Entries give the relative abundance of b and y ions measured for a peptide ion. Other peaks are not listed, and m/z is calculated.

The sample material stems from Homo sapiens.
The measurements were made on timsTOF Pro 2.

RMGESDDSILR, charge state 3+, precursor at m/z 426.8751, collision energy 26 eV
288.20 Th / 792 [y2+]
401.29 Th / 438 [y3+]
474.21 Th / 938 [b4+]
488.32 Th / 229 [y4+]
561.24 Th / 458 [b5+]
603.35 Th / 208 [y5+]
676.27 Th / 1000 [b6+]
718.37 Th / 229 [y6+]
791.30 Th / 229 [b7+]

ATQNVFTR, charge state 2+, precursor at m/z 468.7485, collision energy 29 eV
276.17 Th / 698 [y2+]
423.24 Th / 560 [y3+]
514.26 Th / 258 [b5+]
522.30 Th / 509 [y4+]
636.35 Th / 1000 [y5+]
764.40 Th / 76 [y6+]

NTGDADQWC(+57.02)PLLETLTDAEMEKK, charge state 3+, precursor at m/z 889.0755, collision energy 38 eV
216.10 Th / 100 [b2+]
275.21 Th / 340 [y2+]
368.19 Th / 900 [y6++]
388.15 Th / 310 [b4+]
459.18 Th / 100 [b5+]
476.23 Th / 860 [y8++]
532.77 Th / 910 [y9++]
535.29 Th / 100 [y4+]
574.21 Th / 250 [b6+]
583.29 Th / 100 [y10++]
664.33 Th / 130 [y5+]
702.27 Th / 510 [b7+]
704.36 Th / 110 [y12++]
735.37 Th / 210 [y6+]
760.90 Th / 810 [y13++]
809.42 Th / 920 [y14++]
850.40 Th / 290 [y7+]
888.35 Th / 480 [b8+]
889.44 Th / 230 [y15++]
951.45 Th / 280 [y8+]
982.48 Th / 530 [y16++]
1046.51 Th / 520 [y17++]
1064.53 Th / 810 [y9+]
1104.02 Th / 1000 [y18++]
1139.54 Th / 610 [y19++]
1165.58 Th / 510 [y10+]
1197.05 Th / 310 [y20++]
1225.56 Th / 490 [y21++]
1258.52 Th / 320 [b11+]
1294.62 Th / 120 [y11+]
1407.70 Th / 210 [y12+]
1617.84 Th / 340 [y14+]

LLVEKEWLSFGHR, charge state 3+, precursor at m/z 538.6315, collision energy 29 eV
516.27 Th / 279 [y4+]
603.30 Th / 304 [y5+]
644.83 Th / 1000 [y10++]
716.38 Th / 266 [y6+]
898.50 Th / 494 [b7+]
1031.51 Th / 468 [y8+]

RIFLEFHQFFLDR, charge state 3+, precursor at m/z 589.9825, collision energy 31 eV
290.15 Th / 247 [y2+]
403.23 Th / 115 [y3+]
417.26 Th / 561 [b3+]
472.26 Th / 143 [b7++]
481.75 Th / 209 [y7++]
530.34 Th / 308 [b4+]
536.29 Th / 341 [b8++]
550.30 Th / 280 [y4+]
609.82 Th / 110 [b9++]
659.39 Th / 489 [b5+]
683.36 Th / 60 [b10++]
697.37 Th / 626 [y5+]
739.90 Th / 379 [b11++]
806.46 Th / 209 [b6+]
825.43 Th / 1000 [y6+]
943.51 Th / 406 [b7+]
962.48 Th / 66 [y7+]
1109.55 Th / 66 [y8+]

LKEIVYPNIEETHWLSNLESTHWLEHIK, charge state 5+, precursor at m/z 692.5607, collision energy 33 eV
526.30 Th / 512 [y4+]
575.80 Th / 1000 [y9++]
583.38 Th / 366 [b5+]
715.38 Th / 524 [b12++]
746.44 Th / 902 [b6+]
825.46 Th / 622 [y6+]
946.99 Th / 524 [y15++]
957.54 Th / 293 [b8+]
1066.04 Th / 146 [y17++]
1130.56 Th / 329 [y18++]
1279.64 Th / 329 [y10+]
1593.80 Th / 183 [y13+]

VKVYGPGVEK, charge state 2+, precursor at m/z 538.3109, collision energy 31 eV
228.17 Th / 675 [b2+]
276.16 Th / 268 [y2+]
327.24 Th / 663 [b3+]
375.22 Th / 70 [y3+]
432.25 Th / 427 [y4+]
490.30 Th / 204 [b4+]
529.30 Th / 458 [y5+]
586.32 Th / 567 [y6+]
701.40 Th / 210 [b7+]
749.38 Th / 1000 [y7+]
800.47 Th / 153 [b8+]
848.45 Th / 739 [y8+]
976.55 Th / 64 [y9+]